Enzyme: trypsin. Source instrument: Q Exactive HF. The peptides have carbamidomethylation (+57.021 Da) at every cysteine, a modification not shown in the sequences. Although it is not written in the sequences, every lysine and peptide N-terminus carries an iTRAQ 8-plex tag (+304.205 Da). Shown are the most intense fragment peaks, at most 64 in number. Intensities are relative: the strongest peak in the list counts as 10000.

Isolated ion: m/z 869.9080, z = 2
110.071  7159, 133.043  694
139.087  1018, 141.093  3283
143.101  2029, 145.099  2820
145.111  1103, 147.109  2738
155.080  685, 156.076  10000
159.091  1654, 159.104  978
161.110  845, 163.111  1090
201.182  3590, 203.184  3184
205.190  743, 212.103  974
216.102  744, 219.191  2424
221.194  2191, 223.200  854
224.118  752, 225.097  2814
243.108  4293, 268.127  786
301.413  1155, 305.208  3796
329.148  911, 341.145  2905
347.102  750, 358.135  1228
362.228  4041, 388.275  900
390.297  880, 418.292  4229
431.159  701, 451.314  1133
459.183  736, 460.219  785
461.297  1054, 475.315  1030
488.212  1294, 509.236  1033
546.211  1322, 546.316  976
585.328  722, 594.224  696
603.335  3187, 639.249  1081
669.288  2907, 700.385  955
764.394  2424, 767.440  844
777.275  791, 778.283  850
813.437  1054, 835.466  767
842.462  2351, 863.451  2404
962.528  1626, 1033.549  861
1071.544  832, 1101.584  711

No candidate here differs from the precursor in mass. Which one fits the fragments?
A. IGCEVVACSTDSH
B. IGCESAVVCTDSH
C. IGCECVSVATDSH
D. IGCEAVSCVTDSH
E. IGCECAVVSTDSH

A
Totals of matched b and y ions: 13 for A, 8 for B, 8 for C, 8 for D and 9 for E.

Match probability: 0.99
Peaks accounted for: {"110.071": "Imm-H", "133.043": "Imm-C(cam)", "156.076": "y1", "225.097": "y2-H2O", "243.108": "y2", "347.102": "int(GCE)", "358.135": "y3", "390.297": "a1", "418.292": "b1", "459.183": "y4", "475.315": "b2", "488.212": "y9++", "546.211": "y5", "764.394": "b4", "777.275": "y7", "835.466": "a5", "863.451": "b5", "962.528": "b6", "1033.549": "b7"}